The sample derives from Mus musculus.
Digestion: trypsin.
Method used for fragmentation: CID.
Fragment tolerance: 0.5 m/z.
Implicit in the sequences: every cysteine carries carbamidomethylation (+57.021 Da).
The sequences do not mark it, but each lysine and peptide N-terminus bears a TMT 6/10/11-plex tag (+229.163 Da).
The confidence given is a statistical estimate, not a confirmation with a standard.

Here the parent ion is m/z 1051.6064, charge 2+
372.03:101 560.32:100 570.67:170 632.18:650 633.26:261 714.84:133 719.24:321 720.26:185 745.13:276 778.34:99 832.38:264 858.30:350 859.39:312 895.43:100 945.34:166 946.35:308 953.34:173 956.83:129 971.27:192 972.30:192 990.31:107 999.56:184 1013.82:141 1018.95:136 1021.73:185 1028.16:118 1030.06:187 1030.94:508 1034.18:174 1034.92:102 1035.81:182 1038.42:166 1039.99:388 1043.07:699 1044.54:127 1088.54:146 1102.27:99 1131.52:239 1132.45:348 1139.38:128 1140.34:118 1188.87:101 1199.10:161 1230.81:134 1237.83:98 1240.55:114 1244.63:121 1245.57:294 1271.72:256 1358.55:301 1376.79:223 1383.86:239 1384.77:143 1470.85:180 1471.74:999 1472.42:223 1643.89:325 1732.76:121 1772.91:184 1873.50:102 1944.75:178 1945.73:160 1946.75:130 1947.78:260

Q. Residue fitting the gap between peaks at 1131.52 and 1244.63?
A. The residue mass of leucine or isoleucine (L/I) is 113.08, which matches the gap of 113.11.

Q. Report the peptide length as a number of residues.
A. It contains 17 residues.

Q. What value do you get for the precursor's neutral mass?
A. Applying (m/z − 1.00728) × 2 yields 2101.198 Da.

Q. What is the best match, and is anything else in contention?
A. TEGDLLLSVLLYGQPVR
Posterior probability: 99%

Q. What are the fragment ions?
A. 632.18 -> b4, 633.26 -> b4 M+1, 719.24 -> y6, 720.26 -> y6 M+1, 745.13 -> b5, 832.38 -> y7, 858.30 -> b6, 945.34 -> y8, 953.34 -> b7-H2O, 1044.54 -> y9, 1131.52 -> y10, 1244.63 -> y11, 1470.85 -> y13

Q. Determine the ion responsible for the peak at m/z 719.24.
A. The peak at m/z 719.24 belongs to y6, i.e. the last 6 residues (YGQPVR), charge 1+.

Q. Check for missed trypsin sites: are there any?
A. Missed sites: 0.

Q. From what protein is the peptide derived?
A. Tripartite motif-containing protein 3 (Trim3, Q9R1R2), residues 394 to 410.